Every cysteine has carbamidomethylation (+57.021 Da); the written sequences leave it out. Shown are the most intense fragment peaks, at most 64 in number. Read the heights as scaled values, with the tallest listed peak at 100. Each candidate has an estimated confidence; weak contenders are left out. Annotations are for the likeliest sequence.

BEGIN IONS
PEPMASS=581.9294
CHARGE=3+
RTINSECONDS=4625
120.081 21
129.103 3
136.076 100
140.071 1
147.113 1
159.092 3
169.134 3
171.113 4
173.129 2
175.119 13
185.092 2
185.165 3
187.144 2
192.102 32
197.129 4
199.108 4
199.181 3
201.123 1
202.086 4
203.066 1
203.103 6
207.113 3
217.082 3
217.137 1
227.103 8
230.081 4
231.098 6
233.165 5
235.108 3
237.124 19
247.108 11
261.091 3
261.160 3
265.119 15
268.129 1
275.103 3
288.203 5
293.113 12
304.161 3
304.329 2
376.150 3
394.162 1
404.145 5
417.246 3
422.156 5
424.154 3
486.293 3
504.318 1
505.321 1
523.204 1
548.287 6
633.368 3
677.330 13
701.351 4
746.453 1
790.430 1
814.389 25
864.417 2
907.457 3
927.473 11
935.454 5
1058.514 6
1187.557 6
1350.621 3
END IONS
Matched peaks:
y1 175.12
y2 304.16
y3 417.25
y4 548.29
y5 677.33
y6 814.39
y7 927.47
y8 1058.51
y9 1187.56
y10 1350.62
b2 265.12
b3 394.16
b2-H2O 247.11
b3-H2O 376.15
a2 237.12
internal TE-CO 203.10
internal TE 231.10
internal EM 261.09
internal EY-H2O 275.10
internal EY 293.11
internal EYE-H2O 404.15
internal EYE 422.16
internal YEM 424.15
internal TEYE 523.20
immonium Y 136.08
Proposed peptides:
  YTEYEMIHEMIER	0.99
Elemental formula: C76H114N18O25S2

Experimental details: Proteins were subjected to digestion with trypsin. Which instrument? Q Exactive.